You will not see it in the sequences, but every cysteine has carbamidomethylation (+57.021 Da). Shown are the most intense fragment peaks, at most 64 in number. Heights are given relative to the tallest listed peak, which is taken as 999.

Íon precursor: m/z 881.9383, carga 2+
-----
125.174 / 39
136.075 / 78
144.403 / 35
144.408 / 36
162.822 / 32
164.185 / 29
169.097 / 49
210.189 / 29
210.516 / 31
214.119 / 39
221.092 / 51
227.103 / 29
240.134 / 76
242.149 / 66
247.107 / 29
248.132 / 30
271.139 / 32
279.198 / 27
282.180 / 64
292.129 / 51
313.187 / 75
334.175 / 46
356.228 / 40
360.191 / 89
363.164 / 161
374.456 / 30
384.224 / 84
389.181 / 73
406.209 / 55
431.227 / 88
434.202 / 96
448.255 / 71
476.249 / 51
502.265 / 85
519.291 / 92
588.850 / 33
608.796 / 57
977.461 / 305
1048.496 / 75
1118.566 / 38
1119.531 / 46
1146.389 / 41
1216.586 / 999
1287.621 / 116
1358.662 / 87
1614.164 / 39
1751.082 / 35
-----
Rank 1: YGIAAAPAAPQMFGNAGR [0.90]
Formula: C78H119N23O22S
Calculated monoisotopic mass: 1761.8621 Da
Intensity explained: 59%
Backbone bonds with an ion: 8 of 17
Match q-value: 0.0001
Fragment ions: 136.075 imm(Y), 169.097 AP internal, 214.119 AAA internal, 221.092 b2, 240.134 AAP internal, 242.149 GIA internal, 313.187 GIAA internal, 334.175 b3, 448.255 a5, 476.249 b5, 608.796 y12^2, 977.461 y9, 1048.496 y10, 1119.531 y11, 1216.586 y12, 1287.621 y13, 1358.662 y14

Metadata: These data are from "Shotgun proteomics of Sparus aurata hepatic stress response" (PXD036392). The sample was obtained from Sparus aurata. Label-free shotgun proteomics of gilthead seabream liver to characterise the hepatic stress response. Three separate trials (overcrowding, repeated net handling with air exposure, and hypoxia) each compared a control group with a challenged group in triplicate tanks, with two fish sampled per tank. Sample details: material: liver; trial: net handling; time: 45 days. Digestion was done with trypsin. Measurements were performed with Q Exactive as the instrument.